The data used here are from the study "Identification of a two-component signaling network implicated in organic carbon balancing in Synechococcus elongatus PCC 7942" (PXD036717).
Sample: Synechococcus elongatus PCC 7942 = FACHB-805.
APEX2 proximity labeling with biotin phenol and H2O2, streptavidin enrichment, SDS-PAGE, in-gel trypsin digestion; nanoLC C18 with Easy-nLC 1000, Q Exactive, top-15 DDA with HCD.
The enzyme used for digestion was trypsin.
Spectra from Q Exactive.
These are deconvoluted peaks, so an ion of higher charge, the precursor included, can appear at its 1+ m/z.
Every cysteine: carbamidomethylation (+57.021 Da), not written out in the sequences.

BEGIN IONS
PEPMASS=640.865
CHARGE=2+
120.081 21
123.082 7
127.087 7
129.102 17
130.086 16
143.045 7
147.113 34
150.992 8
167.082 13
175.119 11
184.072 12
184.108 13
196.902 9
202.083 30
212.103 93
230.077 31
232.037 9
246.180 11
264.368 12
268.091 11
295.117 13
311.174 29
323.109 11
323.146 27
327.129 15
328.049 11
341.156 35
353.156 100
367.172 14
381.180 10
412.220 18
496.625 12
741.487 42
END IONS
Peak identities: 129.102 [y1-18] | 130.086 [y1-17] | 147.113 [y1] | 202.083 [a2] | 230.077 [b2] | 246.180 [y2] | 327.129 [b3] | 412.220 [int(PNVT)] | 741.487 [y7]
Proposed peptides:
* NDPNVTPIALVK (0.90)
Formula: C57H97N15O18
Monoisotopic mass: 1279.7136 Da
Matched intensity: 30%
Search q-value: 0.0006
Measured neutral mass: 1279.715 Da